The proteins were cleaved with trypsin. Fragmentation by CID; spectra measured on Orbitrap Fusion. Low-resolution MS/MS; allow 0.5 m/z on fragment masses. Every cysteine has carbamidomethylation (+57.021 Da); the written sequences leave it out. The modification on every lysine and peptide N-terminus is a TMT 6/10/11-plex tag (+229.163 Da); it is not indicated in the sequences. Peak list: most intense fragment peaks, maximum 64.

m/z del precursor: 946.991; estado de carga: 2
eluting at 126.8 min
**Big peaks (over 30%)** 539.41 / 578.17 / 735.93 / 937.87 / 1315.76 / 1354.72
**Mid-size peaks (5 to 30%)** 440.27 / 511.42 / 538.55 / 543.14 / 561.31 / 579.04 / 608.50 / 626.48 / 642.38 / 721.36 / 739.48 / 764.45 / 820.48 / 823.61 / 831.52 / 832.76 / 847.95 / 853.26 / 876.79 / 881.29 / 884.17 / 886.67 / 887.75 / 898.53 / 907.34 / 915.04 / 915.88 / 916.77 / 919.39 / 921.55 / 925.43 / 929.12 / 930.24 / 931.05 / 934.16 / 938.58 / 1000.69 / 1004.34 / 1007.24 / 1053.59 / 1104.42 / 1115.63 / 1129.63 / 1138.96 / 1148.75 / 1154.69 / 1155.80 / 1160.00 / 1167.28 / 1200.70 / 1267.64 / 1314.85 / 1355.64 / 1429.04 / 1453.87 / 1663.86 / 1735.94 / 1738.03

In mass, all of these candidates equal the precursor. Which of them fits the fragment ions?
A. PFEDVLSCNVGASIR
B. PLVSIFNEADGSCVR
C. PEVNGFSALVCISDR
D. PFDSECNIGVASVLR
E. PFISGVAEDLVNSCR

Final answer: B, PLVSIFNEADGSCVR. Matched ions (b and y): 3 for A, 16 for B, 1 for C, 0 for D and 0 for E.

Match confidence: 0.99
Peak assignments: 440.27 is b2, 511.42 is a3, 539.41 is b3, 561.31 is y5-NH3, 578.17 is y5 or y10²⁺, 608.50 is b4-H2O, 626.48 is b4, 721.36 is b5-H2O, 739.48 is b5, 764.45 is y7, 886.67 is b6, 937.87 is p-H2O²⁺, 1000.69 is b7, 1007.24 is y9, 1129.63 is b8, 1154.69 is y10, 1155.80 is y10 13C, 1200.70 is b9, 1267.64 is y11, 1315.76 is b10, 1354.72 is y12, 1355.64 is y12 13C, 1453.87 is y13